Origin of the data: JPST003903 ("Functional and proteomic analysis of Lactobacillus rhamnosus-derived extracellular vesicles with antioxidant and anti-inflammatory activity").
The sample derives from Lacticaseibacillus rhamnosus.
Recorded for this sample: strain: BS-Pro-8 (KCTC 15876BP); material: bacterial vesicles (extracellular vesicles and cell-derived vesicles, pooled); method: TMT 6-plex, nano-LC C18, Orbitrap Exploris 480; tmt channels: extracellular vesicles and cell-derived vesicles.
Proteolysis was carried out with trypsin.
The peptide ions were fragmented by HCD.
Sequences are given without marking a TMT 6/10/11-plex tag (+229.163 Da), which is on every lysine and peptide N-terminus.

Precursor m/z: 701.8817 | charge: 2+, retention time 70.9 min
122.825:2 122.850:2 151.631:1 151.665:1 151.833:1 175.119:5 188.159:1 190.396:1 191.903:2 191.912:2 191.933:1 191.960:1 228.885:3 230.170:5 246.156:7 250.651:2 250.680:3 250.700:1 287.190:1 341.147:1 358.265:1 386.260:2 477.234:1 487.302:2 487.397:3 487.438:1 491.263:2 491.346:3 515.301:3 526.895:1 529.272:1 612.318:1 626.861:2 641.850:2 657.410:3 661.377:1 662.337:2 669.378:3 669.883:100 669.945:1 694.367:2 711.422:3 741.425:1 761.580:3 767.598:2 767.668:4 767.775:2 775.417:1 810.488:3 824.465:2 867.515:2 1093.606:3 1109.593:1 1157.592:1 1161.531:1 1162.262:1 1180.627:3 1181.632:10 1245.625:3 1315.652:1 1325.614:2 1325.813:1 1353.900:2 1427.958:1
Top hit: GVEM(ox)IVGPEAR - probable, 90%
Modifications: oxidation on M4 | Theoretical neutral mass: 1401.7489 Da | Precursor mass error: -0.0 ppm | Share of listed intensity explained: 61% | Backbone bonds with an ion: 8 of 10 | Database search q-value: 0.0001 | Neutral mass: 1401.749 Da
Peak labels: y1 = 175.119, whole tag = 230.170, y2 = 246.156, b1 = 287.190, a2 = 358.265, b2 = 386.260, a3 = 487.302, b3 = 515.301, y5 = 529.272, b4 = 662.337, p-CH4SO++ = 669.883, b5-CH4SO = 711.422, y7 = 741.425, b5 = 775.417, b6-CH4SO = 810.488, y8-CH4SO = 824.465, b7-CH4SO = 867.515, b9-CH4SO = 1093.606, b9 = 1157.592